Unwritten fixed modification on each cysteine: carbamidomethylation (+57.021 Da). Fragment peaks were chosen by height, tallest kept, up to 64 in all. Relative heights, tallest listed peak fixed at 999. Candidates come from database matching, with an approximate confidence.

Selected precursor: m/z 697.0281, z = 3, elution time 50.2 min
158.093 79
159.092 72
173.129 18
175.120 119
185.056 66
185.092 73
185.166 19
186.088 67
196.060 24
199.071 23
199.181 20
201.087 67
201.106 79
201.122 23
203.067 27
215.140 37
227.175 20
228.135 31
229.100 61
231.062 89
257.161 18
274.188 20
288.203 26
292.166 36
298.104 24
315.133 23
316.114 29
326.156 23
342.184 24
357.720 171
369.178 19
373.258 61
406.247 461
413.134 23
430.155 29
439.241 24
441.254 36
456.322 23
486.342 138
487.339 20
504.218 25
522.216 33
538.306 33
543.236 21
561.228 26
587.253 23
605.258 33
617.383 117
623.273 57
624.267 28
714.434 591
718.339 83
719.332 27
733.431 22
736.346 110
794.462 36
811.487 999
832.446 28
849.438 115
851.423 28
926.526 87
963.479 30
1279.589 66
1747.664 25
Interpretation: DDYKTLINAEDPPMIVVR
How sure: 99%
Modifications: none
Monoisotopic mass: 2088.0561 Da
Precursor mass error: +3.0 ppm
Intensity explained: 84%
Backbone bonds with an ion: 13 of 17
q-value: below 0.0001
Species: Mus musculus
Measured neutral mass: 2088.062 Da
Order not fixed by the main ion series: Y3-K4, A9-D11
Labelled peaks: 175.120 [y1], 274.188 [y2], 373.258 [y3], 486.342 [y4], 617.383 [y5], 714.434 [y6], 357.720 [y6^2], 811.487 [y7], 406.247 [y7^2], 231.062 [b2], 522.216 [b4], 623.273 [b5], 736.346 [b6], 849.438 [b7], 963.479 [b8], 158.093 [y1-NH3], 257.161 [y2-NH3], 794.462 [y7-NH3], 605.258 [b5-H2O], 718.339 [b6-H2O], 719.332 [b6-NH3], 203.067 [a2], 186.088 [internal NA], 199.181 [internal LI-CO], 201.087 [internal AE], 201.106 [internal PM-CO], 215.140 [internal TL], 227.175 [internal LI], 228.135 [internal IN], 229.100 [internal PM], 292.166 [internal YK], 298.104 [internal AED-H2O], 315.133 [internal NAE], 316.114 [internal AED], 326.156 [internal PPM], 342.184 [internal PMI], 430.155 [internal NAED], 439.241 [internal PPMI], 441.254 [internal PMIV], 456.322 [internal KTLI], 538.306 [internal PPMIV]

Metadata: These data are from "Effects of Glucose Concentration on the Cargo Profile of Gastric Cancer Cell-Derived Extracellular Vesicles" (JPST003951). Organism(s): Mus musculus. Sample conditions: strain: GAN-KP gastric cancer cells; material: extracellular vesicles from conditioned medium. Peptides were generated by digestion with trypsin. Measured on Q Exactive.